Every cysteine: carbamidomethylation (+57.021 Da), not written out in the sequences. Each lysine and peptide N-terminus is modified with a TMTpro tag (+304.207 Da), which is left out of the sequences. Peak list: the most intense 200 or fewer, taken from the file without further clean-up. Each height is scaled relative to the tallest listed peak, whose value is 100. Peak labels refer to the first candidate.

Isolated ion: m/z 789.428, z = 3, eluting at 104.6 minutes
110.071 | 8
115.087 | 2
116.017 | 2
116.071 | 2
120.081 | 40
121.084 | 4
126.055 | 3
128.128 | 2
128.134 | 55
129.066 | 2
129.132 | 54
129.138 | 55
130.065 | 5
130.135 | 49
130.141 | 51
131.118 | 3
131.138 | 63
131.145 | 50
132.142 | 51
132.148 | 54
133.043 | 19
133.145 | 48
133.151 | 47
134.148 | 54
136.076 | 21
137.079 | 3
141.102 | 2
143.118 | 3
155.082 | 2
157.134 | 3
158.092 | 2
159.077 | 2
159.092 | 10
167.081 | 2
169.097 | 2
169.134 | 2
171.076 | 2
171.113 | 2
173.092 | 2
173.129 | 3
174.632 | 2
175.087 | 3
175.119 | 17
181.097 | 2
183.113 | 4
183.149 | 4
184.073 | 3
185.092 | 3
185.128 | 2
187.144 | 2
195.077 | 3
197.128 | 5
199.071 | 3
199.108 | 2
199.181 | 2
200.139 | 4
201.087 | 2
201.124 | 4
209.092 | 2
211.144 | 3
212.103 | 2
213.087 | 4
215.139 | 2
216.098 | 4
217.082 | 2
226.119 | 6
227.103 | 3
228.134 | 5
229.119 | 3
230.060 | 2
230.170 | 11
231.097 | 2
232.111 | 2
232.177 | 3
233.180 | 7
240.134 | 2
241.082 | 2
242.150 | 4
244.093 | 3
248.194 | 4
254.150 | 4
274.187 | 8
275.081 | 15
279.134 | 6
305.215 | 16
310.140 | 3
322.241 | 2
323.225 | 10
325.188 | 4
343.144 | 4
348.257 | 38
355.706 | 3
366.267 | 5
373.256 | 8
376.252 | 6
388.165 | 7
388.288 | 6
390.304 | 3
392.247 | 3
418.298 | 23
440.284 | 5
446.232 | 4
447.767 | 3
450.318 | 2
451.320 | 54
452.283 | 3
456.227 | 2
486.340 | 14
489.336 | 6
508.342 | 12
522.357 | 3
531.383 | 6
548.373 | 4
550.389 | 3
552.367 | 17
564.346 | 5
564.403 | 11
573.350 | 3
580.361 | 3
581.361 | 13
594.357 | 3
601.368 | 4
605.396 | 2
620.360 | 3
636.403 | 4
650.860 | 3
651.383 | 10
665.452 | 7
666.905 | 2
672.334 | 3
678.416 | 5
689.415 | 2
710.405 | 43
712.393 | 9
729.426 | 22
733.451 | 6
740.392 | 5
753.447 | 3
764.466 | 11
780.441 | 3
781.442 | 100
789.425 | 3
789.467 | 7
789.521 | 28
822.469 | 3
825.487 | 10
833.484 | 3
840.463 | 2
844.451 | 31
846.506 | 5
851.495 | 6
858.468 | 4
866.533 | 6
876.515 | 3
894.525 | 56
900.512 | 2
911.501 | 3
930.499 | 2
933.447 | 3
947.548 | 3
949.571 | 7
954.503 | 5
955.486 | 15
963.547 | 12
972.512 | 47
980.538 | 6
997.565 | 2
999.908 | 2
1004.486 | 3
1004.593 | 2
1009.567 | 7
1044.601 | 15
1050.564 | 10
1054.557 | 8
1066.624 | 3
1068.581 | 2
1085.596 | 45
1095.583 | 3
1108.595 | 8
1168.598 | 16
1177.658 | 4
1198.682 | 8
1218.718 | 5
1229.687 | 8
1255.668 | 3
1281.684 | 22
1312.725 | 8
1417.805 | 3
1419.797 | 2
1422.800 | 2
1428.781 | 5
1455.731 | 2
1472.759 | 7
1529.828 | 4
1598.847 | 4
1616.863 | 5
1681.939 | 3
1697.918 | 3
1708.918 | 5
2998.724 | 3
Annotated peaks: 175.119 is y1, 274.187 is y2, 373.256 is y3, 486.340 is y4, 601.368 is y5, 729.426 is y6, 844.451 is y7, 972.512 is y8, 1085.596 is y9, 1198.682 is y10, 1312.725 is y11, 1472.759 is y12, 418.298 is b1, 581.361 is b2, 710.405 is b3, 781.442 is b4, 894.525 is b5, 1054.557 is b6, 1168.598 is b7, 1281.684 is b8, 158.092 is y1-17, 712.393 is y6-17, 954.503 is y8-18, 955.486 is y8-17, 1455.731 is y12-17, 876.515 is b5-18, 390.304 is a1, 753.447 is a4, 866.533 is a5, 789.425 is precursor^3, 157.134 is int(AI-28), 173.092 is int(EA-28), 185.128 is int(AI), 200.139 is int(NL-28), 201.087 is int(EA), 201.124 is int(DL-28), 216.098 is int(QD-28), 228.134 is int(NL), 229.119 is int(DL), 242.150 is int(LQ), 244.093 is int(QD), 275.081 is int(CN), 388.165 is int(ICN), 133.043 is imm C(cam), 136.076 is imm Y, 305.215 is intact tag, 128.128 is reporter, 128.134 is reporter, 129.132 is reporter, 129.138 is reporter, 130.135 is reporter, 130.141 is reporter, 131.138 is reporter, 131.145 is reporter, 132.142 is reporter, 132.148 is reporter, 133.145 is reporter, 133.151 is reporter, 134.148 is reporter, 137.079 is imm Y M+1
ID: LYEAICNLLQDQDLVVR
Chance of being right: 99%
Mods: only the fixed ones; Chemical formula: C98[13C]7H173N25[15N]2O32S; Theoretical neutral mass: 2365.2636 Da; Matched intensity: 64%; Bond coverage: 16 of 16; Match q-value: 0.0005; Order not fixed by the main ion series: none

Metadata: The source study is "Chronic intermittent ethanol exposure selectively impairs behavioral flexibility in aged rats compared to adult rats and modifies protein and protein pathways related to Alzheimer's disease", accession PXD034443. The biological material was derived from Rattus norvegicus. Conditions of this sample: material: hippocampus; time: aged (70 weeks old at start); tmt mix: ethanol gavage and water gavage rats; fraction: 13. The protease used was trypsin. Acquired on Q Exactive HF.